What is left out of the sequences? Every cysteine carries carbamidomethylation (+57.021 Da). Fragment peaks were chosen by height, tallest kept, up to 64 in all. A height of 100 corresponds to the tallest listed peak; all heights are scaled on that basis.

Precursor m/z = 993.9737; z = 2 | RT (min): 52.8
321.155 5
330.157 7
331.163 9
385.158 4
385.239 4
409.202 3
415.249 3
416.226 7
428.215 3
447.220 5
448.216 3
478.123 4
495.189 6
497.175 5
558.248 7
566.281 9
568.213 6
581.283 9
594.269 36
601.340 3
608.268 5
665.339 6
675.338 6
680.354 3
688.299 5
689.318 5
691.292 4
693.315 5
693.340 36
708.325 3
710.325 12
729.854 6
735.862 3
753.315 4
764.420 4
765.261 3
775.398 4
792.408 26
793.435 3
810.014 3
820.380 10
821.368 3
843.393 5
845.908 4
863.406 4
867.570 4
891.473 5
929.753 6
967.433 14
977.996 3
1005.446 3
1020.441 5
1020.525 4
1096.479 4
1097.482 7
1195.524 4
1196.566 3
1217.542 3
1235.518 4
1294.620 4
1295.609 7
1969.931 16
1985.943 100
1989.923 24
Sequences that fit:
  VYTTEVVVEEQEFAESK (confidence 90%)
PTMs: none; Precursor error: -7.1 ppm; Backbone bonds with an ion: 7 of 16; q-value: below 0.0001; Precursor neutral mass: 1985.933 Da; Stretches of unproven order: V1-E5, E10-Q11, F13-K17
Peak identities: 447.220 is b4-H2O | 566.281 is a5 | 581.283 is y5 | 594.269 is b5 | 675.338 is b6-H2O | 693.315 is y6-NH3 | 693.340 is b6 | 710.325 is y6 | 792.408 is b7 | 820.380 is y7-H2O | 821.368 is y7-NH3 | 891.473 is b8 | 967.433 is y8 | 1020.525 is b9 | 1096.479 is y9 | 1195.524 is y10 | 1294.620 is y11

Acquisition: The proteins underwent trypsin digestion.